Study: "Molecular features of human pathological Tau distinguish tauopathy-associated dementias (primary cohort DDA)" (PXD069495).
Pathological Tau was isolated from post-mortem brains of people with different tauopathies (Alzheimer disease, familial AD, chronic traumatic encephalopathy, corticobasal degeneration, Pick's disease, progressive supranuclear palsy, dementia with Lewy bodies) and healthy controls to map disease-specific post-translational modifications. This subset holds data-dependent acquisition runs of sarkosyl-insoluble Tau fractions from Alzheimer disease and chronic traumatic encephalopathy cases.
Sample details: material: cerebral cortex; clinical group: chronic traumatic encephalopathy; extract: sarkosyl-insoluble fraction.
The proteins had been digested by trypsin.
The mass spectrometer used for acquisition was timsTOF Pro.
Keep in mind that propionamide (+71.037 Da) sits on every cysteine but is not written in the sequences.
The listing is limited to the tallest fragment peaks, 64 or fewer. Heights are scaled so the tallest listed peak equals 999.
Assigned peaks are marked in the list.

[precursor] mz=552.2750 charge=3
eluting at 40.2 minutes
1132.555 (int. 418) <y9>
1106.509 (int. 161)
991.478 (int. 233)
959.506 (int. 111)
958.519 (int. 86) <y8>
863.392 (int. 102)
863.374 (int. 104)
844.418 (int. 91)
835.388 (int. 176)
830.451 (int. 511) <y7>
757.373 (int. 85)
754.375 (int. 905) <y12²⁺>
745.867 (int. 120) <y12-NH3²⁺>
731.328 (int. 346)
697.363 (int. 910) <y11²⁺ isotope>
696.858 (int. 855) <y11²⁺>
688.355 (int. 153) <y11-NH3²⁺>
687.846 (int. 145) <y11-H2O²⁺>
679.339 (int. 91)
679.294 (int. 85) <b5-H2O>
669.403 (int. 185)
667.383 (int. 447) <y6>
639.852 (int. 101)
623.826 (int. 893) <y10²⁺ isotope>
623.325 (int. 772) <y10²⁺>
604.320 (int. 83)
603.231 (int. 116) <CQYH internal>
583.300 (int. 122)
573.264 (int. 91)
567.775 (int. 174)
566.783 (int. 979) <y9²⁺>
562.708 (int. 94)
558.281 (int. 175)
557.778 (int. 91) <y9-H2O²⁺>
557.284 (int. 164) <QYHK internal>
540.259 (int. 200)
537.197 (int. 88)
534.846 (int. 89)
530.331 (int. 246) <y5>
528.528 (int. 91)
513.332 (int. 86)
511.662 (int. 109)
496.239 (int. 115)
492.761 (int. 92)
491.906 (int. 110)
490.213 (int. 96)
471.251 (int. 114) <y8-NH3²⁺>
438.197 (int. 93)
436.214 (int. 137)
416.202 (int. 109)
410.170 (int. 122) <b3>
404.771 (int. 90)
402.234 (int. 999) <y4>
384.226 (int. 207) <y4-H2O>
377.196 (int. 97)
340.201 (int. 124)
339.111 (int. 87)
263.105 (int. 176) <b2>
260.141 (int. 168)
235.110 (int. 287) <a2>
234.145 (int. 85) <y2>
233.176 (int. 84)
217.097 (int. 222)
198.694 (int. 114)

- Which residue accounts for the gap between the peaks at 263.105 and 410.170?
  Gap of 147.065 observed, consistent with residue mass 147.068 for phenylalanine (F).

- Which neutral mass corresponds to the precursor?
  1653.803 Da = 3 × (m/z − 1.00728).

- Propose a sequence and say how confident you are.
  {"FDFLCQYHKPASK": "99%"}

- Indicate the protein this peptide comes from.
  Obg-like ATPase 1 (OLA1, Q9NTK5), residues 71 to 83.

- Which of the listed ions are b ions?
  b2 and b3.